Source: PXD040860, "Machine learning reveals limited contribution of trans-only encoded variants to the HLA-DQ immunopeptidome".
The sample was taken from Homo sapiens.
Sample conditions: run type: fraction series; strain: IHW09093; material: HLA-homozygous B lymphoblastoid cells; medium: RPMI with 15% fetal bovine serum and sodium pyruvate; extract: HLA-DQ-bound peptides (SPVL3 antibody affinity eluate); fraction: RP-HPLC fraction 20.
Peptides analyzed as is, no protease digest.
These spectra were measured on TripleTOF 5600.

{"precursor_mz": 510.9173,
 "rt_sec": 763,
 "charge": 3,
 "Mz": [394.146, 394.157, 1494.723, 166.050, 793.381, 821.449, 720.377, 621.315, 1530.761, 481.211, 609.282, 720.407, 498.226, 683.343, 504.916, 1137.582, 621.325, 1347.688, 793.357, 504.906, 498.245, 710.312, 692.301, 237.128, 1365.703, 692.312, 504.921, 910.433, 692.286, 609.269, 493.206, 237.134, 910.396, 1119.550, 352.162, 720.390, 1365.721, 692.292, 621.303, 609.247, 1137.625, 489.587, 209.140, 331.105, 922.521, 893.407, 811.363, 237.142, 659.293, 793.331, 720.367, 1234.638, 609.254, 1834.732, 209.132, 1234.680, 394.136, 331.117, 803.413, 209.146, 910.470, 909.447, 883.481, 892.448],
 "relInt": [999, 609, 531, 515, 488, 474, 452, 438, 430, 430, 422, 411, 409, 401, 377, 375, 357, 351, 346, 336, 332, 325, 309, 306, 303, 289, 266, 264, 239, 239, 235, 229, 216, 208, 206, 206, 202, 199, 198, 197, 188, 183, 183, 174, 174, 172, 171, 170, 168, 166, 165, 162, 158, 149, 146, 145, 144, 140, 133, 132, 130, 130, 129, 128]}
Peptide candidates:
- HVDEQTTVKVPMM[Oxidation] | near certain, 98%
PTMs: oxidation on M13
Chemical formula: C64H107N17O22S2
Calculated mass: 1529.7218 Da
Bonds covered: 11 of 12
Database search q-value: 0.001
Protein: Alpha-1-antiproteinase (SERPINA1, P34955)
Protein positions: 231-243
Species: Bos taurus
Residues whose order the peaks leave open: H1-V2
Interpreted peaks: 166.050: y1 | 209.140: a2 | 237.134: b2 | 352.162: b3 | 394.146: y3 | 481.211: b4 | 489.587: parent-CH4SO^3 | 493.206: y4 | 504.916: parent-H2O^3 | 609.269: b5 | 621.315: y5 | 683.343: b12^2 | 692.301: b6-H2O | 710.312: b6 | 720.377: y6 | 793.357: b7-H2O | 803.413: y7-H2O | 811.363: b7 | 821.449: y7 | 892.448: b8-H2O | 893.407: b8-NH3 | 910.433: b8 | 1119.550: b10-H2O | 1137.582: b10 | 1234.638: b11 | 1347.688: b12-H2O | 1365.703: b12